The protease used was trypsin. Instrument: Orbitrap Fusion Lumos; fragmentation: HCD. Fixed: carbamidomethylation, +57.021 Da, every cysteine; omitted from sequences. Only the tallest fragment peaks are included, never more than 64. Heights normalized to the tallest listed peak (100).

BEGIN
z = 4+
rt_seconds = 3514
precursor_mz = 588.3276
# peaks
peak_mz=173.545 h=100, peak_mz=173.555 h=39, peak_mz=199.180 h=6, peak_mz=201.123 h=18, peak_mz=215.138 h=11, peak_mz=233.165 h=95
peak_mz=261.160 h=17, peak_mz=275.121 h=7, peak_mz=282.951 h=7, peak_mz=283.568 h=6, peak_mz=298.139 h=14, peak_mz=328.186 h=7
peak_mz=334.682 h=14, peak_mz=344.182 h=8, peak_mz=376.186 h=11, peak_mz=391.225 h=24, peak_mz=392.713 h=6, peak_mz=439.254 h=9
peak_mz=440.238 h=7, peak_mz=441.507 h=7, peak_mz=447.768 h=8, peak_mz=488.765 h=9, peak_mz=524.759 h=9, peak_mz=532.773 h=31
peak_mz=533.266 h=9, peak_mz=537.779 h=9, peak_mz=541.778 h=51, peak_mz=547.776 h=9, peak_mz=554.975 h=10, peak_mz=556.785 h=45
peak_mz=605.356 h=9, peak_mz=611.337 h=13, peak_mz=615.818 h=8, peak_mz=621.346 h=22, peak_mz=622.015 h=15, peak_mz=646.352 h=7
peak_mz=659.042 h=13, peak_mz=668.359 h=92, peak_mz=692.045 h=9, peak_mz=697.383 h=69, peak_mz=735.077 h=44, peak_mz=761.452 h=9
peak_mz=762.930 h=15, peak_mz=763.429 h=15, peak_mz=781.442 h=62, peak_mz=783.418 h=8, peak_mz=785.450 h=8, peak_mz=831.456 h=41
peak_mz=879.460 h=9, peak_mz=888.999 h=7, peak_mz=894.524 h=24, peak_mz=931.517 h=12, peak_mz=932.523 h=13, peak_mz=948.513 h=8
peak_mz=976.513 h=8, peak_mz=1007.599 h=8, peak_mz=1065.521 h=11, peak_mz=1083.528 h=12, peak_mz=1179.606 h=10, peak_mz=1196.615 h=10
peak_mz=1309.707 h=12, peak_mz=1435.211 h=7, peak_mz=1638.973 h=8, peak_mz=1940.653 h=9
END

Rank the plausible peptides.
FLDLSLHDTVTTLILGGHNKR, 99%

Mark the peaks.
m/z 201.123: int. LS
m/z 215.138: int. TL
m/z 233.165: a2
m/z 261.160: b2
m/z 334.682: y6^2
m/z 376.186: b3
m/z 391.225: y7^2
m/z 439.254: y8-17^2
m/z 447.768: y8^2
m/z 605.356: y11^2
m/z 611.337: y5
m/z 621.346: y17^3
m/z 659.042: y18^3
m/z 668.359: y6
m/z 697.383: y19^3
m/z 735.077: y20^3
m/z 762.930: y14^2
m/z 763.429: y14^2 isotope
m/z 781.442: y7
m/z 831.456: y15^2
m/z 894.524: y8
m/z 931.517: y17^2

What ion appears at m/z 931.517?
m/z 931.517 is due to y17^2, that is, the last 17 residues (SLHDTVTTLILGGHNKR), charge 2+.

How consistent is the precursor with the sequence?
Theory gives m/z 588.3274; the error is then +0.3 ppm.

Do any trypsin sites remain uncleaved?
1 found, after K20.